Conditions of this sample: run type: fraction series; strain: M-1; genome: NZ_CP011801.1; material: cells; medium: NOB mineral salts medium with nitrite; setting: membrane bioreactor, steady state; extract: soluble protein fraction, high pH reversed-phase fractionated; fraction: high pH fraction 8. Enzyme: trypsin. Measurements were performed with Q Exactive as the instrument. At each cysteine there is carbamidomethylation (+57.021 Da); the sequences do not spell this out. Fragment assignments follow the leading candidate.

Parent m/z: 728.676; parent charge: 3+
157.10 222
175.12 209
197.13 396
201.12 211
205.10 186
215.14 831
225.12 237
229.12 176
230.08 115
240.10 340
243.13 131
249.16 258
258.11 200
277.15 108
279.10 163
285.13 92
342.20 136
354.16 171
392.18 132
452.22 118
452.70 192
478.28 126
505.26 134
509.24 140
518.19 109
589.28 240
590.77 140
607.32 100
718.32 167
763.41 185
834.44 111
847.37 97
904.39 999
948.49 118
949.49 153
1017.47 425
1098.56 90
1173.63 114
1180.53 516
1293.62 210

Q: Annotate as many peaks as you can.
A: 175.12 y(1); 201.12 int DI-CO; 215.14 a(2); 225.12 b(2)-H2O; 229.12 int DI; 240.10 int EQ-H2O; 243.13 b(2); 249.16 int IY-CO; 258.11 int EQ; 277.15 int IY; 279.10 int YD; 342.20 int DII; 354.16 b(3)-H2O; 392.18 int YDI; 452.22 y(3); 452.70 y(7)^2+; 505.26 int YDII; 509.24 y(8)^2+; 589.28 y(4); 590.77 y(9)^2+; 718.32 y(5); 847.37 y(6); 904.39 y(7); 1017.47 y(8); 1180.53 y(9); 1293.62 y(10)

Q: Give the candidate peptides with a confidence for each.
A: ELEQYDIIYIGEEHYNR
Estimated confidence: very strong
Other candidates: none

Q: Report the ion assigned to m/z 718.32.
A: The ion at m/z 718.32 is y(5), corresponding to the last 5 residues (EHYNR), charge 1+.